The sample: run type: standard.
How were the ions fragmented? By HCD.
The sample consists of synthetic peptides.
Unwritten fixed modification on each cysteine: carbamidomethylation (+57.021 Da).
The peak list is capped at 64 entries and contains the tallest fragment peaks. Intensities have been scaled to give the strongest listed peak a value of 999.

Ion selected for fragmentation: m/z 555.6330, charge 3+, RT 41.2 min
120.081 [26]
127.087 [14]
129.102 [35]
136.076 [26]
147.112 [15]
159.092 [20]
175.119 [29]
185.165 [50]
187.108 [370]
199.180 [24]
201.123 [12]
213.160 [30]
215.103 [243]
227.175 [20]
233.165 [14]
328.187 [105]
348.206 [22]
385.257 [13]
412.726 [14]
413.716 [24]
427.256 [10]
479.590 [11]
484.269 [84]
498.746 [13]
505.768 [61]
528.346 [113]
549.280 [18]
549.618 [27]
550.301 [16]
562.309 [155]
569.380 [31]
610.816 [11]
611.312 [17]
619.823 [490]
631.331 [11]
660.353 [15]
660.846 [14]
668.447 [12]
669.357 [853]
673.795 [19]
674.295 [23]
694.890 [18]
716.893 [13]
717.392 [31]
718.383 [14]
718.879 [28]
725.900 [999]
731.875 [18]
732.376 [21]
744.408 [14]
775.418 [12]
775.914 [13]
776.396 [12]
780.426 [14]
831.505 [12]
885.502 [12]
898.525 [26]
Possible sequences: {"DVIVDLWEGRHVAR": "high"}
Molecular formula: C74H117N23O21
Calculated mass: 1663.8794 Da
Measured neutral mass: 1663.877 Da
Order not fixed by the main ion series: D1-V2, G9-A13
Annotated peaks: W immonium at 159.092, y1 at 175.119, internal VI-CO at 185.165, a2 at 187.108, internal VI at 213.160, b2 at 215.103, b3 at 328.187, y6^2+ at 348.206, y7^2+ at 412.726, b4 at 427.256, y12^3+ at 484.269, y8^2+ at 505.768, y9^2+ at 562.309, y10-H2O^2+ at 610.816, y10-NH3^2+ at 611.312, y10^2+ at 619.823, y11-H2O^2+ at 660.353, y11^2+ at 669.357, y12-H2O^2+ at 716.893, y12-NH3^2+ at 717.392, y12^2+ at 725.900